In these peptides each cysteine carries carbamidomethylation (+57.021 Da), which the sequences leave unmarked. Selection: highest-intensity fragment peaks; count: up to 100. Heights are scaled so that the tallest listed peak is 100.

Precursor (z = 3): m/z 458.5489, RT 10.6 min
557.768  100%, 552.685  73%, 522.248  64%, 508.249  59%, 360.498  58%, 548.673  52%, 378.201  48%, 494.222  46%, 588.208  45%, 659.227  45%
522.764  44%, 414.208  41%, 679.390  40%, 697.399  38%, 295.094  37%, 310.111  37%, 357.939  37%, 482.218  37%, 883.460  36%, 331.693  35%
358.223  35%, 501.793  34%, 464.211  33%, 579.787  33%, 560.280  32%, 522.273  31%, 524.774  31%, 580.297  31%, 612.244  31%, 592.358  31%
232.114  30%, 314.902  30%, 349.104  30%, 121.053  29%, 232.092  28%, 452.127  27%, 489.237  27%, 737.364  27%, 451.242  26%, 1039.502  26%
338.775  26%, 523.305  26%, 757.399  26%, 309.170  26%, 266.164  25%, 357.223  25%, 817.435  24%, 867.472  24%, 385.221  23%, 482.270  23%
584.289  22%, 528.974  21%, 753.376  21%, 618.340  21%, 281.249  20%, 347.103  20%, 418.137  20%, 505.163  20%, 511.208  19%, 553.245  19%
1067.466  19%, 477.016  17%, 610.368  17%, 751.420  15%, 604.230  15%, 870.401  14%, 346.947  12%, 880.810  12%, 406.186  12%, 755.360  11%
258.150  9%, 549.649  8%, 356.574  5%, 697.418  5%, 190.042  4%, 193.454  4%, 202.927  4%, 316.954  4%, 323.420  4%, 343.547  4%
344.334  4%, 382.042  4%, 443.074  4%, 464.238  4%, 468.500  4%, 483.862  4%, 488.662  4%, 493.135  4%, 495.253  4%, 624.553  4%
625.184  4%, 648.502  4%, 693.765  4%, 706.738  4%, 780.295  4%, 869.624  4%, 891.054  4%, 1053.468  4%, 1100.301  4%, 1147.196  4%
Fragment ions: 232.11 [a2]; 347.10 [internal ACD]; 385.22 [y3]; 418.14 [internal ACDA]; 482.27 [y4]; 522.25 [y9^2]; 557.77 [y10^2]; 592.36 [y5-18]; 610.37 [y5]; 659.23 [b6-18]; 679.39 [y6-18]; 697.40 [y6]; 883.46 [y8]
Proposed sequence: CVACDASKPTHK (prob. 0.99)
Elemental formula: C55H92N18O19S2
Calculated monoisotopic mass: 1372.6228 Da
Intensity explained: 21%
Organism: Homo sapiens
Precursor neutral mass: 1372.625 Da
Residues the ladder does not order: C1-V2, D5-A6, T10-K12

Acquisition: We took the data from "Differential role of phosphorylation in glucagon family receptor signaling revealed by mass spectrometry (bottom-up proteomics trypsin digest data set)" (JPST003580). Sample: Homo sapiens. Conditions of this sample: strain: FreeStyle 293-F; material: cells; treatment: biotinylated GCGR antagonist; dose: 1 µM; time: 10 min. Peptides were generated by digestion with trypsin.